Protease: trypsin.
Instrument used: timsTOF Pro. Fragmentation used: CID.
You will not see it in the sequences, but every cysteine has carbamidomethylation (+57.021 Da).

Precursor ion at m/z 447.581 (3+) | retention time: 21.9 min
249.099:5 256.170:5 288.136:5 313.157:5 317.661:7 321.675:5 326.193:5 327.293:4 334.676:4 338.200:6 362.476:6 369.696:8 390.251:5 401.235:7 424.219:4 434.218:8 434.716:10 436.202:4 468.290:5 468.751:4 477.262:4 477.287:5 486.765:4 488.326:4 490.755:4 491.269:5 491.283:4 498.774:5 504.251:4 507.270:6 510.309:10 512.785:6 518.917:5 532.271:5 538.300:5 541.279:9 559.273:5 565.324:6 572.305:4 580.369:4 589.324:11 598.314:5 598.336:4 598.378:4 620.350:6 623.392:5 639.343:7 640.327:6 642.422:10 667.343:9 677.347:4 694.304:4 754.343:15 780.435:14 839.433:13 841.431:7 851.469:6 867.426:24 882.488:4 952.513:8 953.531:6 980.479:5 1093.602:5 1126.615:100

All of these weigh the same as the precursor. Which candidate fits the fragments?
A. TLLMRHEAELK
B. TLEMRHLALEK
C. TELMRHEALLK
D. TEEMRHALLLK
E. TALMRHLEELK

Answer: A
b and y ions with a match: 7 for A, 3 for B, 2 for C, 2 for D and 3 for E.

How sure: confident
Ions assigned: internal LMR (401.24), y8^2 (507.27), b9-H2O^2 (532.27), internal LMRH (538.30), b9^2 (541.28), y5-NH3 (572.31), y5 (589.32), b5-NH3 (598.34), y10^2 (620.35), y7 (882.49), b8 (952.51), y9 (1126.62)